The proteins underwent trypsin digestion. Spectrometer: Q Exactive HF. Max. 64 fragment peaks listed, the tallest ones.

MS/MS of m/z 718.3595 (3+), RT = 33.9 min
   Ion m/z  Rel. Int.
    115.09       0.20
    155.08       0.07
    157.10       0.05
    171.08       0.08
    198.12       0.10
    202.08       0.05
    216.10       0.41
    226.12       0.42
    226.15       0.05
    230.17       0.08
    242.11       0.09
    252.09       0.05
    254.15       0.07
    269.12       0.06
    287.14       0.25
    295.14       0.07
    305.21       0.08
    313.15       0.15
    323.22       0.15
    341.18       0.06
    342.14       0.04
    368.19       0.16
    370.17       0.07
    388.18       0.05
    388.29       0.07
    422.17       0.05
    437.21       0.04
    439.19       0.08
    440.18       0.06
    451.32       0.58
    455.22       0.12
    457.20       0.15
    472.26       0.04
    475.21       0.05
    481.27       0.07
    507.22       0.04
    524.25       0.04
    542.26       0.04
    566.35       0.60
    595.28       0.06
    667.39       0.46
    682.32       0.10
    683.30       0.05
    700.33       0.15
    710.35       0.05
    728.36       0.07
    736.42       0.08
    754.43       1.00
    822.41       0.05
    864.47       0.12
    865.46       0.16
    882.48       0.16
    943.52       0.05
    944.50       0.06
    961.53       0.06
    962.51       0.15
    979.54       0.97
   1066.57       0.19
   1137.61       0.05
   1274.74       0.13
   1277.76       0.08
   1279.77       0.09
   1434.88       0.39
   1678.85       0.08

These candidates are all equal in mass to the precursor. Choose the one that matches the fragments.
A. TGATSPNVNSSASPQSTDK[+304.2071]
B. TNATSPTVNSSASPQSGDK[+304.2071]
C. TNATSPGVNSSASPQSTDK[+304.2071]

TNATSPGVNSSASPQSTDK[+304.2071], candidate C. Per candidate, the matched b and y ions number 9 for A, 7 for B and 14 for C.

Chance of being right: 0.99
Explained peaks: 451.32 -> y1 | 566.35 -> y2 | 667.39 -> y3 | 754.43 -> y4 | 882.48 -> y5 | 979.54 -> y6 | 1066.57 -> y7 | 1137.61 -> y8 | 1678.85 -> y14 | 216.10 -> b2 | 287.14 -> b3 | 388.18 -> b4 | 475.21 -> b5 | 728.36 -> b8 | 736.42 -> y4-18 | 864.47 -> y5-18 | 865.46 -> y5-17 | 961.53 -> y6-18 | 962.51 -> y6-17 | 481.27 -> y6-18^2+ | 269.12 -> b3-18 | 370.17 -> b4-18 | 457.20 -> b5-18 | 710.35 -> b8-18 | 155.08 -> int PG | 157.10 -> int GV | 198.12 -> int PQ-28 | 202.08 -> int NS | 226.12 -> int PQ | 242.11 -> int SPG | 254.15 -> int PGV | 295.14 -> int SPQ-18 | 313.15 -> int SPQ | 368.19 -> int PGVN | 455.22 -> int PGVNS | 542.26 -> int PGVNSS | 305.21 -> cleaved tag